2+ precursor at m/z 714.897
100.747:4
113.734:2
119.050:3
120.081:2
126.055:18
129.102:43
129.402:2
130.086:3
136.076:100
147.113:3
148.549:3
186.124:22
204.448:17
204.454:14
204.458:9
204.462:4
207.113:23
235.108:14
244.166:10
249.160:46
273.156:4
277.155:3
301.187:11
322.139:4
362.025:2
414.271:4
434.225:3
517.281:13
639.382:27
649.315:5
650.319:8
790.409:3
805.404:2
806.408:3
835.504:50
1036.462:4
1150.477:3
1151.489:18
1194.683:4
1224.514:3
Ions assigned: 147.113 y1 +K; 244.166 y2 +P; 301.187 y3 +G; 414.271 y4 +L; 639.382 y6 +PQ; 835.504 y8 +PV; 1194.683 y12; 235.108 b2 +AY; 322.139 b3 +S; 790.409 b8; 129.102 y1-H2O; 130.086 y1-NH3; 207.113 a2; 186.124 GK internal; 273.156 SGK internal; 136.076 Y immonium
Peptide call: AYSSGKPVPQLGPK
Conf.: 99%
PTMs: none
Theoretical neutral mass: 1427.7773 Da
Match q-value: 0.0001
Precursor neutral mass: 1427.779 Da
Stretches of unproven order: A1-Y2, S4-K6, P7-V8, P9-Q10

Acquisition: Enzymatic digestion was performed using trypsin. These spectra were measured on Q Exactive.